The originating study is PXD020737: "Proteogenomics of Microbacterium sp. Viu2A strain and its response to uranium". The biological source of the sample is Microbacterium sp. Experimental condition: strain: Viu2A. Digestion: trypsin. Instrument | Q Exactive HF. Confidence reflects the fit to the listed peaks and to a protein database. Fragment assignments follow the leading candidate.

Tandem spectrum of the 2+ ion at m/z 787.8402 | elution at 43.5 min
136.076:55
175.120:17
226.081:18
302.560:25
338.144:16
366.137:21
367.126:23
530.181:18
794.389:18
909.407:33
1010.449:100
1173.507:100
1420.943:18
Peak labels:
175.12: y1 +R
794.39: y7
909.41: y8 +D
1010.45: y9 +T
1173.51: y10 +Y
226.08: b2-H2O
136.08: Imm-Y
Proposed peptides:
1) ENGTYTDNSAEAFR 0.90
Mods: none
Formula: C65H95N19O27
Bonds covered: 5 of 13
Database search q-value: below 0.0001